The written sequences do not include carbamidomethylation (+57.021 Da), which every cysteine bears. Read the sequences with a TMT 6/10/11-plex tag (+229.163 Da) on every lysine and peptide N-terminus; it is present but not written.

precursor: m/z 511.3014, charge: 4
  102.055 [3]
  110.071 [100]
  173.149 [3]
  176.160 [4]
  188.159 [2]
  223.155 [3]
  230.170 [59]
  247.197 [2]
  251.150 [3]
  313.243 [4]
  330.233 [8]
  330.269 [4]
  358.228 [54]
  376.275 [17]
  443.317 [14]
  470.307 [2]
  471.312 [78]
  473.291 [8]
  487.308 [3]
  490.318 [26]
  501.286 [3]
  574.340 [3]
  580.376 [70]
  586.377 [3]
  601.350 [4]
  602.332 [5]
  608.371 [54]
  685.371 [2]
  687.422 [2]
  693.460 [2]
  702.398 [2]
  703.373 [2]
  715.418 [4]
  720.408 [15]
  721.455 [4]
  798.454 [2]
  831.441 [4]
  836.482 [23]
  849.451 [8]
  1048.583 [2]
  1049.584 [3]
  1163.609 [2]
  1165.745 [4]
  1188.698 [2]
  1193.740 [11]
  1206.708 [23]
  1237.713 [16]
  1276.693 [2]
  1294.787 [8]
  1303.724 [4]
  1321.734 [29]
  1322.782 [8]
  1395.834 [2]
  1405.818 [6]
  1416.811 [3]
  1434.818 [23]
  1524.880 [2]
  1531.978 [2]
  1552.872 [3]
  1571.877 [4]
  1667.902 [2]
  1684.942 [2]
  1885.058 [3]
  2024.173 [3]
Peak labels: y1 +K at 376.28, y2 +N at 490.32, y4 +TE at 720.41, y5 +E at 849.45, y6 +K at 1206.71, y7 +D at 1321.73, y8 +L at 1434.82, y9 +H at 1571.88, b1 +Q at 358.23, b2 +L at 471.31, b3 +H at 608.37, b4 +L at 721.46, b5 +D at 836.48, b6 +K at 1193.74, b7 +E at 1322.78, b9 +TE at 1552.87, y2-NH3 at 473.29, y3-H2O at 601.35, y3-NH3 at 602.33, y4-H2O at 702.40, y5-H2O at 831.44, y6-H2O at 1188.70, y7-H2O at 1303.72, y8-H2O at 1416.81, b8-H2O at 1405.82, a1 at 330.23, a2 at 443.32, a3 at 580.38, a4 at 693.46, a6 at 1165.75, a7 at 1294.79, a9 at 1524.88, LH-CO internal at 223.16, LH internal at 251.15, KE internal at 487.31, LDK internal at 586.38, LDKE internal at 715.42, imm. E at 102.06, imm. H at 110.07, tag ion at 230.17
Best candidate: QLHLDKETENK - 99%
PTMs: only the fixed ones
Molecular formula: C81[13C]12H155N20[15N]3O27
Calculated mass: 2041.1776 Da
Error: -0.6 ppm
Cleavages seen: 9 of 10
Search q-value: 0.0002
Observed mass: 2041.176 Da
Residues the ladder does not order: T8-E9

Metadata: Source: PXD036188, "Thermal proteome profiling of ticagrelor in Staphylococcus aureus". The sample is from Staphylococcus aureus. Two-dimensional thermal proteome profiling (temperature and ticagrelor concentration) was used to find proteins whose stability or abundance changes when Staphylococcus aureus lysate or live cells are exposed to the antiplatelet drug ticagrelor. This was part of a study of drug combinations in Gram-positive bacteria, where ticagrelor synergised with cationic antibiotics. Conditions of this sample: tmt mix: ticagrelor doses and temperatures (2D thermal proteome profiling). The enzyme used for digestion was trypsin. MS/MS acquired on Q Exactive.